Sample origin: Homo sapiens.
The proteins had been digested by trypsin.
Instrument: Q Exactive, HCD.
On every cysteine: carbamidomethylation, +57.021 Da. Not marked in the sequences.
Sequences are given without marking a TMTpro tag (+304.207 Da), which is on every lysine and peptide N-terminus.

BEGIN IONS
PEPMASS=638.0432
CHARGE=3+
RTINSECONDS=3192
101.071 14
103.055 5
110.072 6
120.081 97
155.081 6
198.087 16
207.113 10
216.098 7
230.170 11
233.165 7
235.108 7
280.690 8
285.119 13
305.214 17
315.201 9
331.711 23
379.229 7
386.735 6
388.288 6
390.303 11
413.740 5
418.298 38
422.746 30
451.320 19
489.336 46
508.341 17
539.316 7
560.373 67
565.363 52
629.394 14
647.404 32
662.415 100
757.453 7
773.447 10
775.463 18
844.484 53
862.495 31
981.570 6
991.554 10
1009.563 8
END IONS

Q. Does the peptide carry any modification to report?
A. No, none to report.

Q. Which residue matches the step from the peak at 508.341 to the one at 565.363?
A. The gap comes to 57.022. The residue that fits is glycine (G), residue mass 57.021.

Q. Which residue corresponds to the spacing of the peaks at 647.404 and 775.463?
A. The difference is 128.059, which corresponds to glutamine (Q), residue mass 128.059.

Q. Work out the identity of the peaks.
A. 101.07 -> imm Q, 120.08 -> imm F, 155.08 -> int(PG), 198.09 -> int(SQ-H2O), 207.11 -> int(SF-CO), 216.10 -> int(SQ), 235.11 -> int(SF), 305.21 -> tag ion, 331.71 -> y4++, 390.30 -> a1+, 418.30 -> b1+, 451.32 -> y1+, 489.34 -> b2+, 508.34 -> y2+, 560.37 -> b3+, 565.36 -> y3+, 629.39 -> b4-H2O+, 647.40 -> b4+, 662.42 -> y4+, 757.45 -> b5-H2O+, 773.45 -> y5-NH3+, 775.46 -> b5+, 844.48 -> b6-H2O+, 862.50 -> b6+, 981.57 -> a7+, 991.55 -> b7-H2O+, 1009.56 -> b7+

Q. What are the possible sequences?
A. IAASQSFLQPGGK
Certainty: 0.99

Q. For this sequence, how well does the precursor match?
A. The mass error is +0.1 ppm, as the calculated m/z is 638.0431.

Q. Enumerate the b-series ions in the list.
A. b1, b2, b3, b4, b5, b6 and b7.

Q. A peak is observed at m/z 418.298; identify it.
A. Ion b1+ is the peak at m/z 418.298: the first residue (I), charge 1+.

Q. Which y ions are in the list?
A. y1, y2, y3 and y4.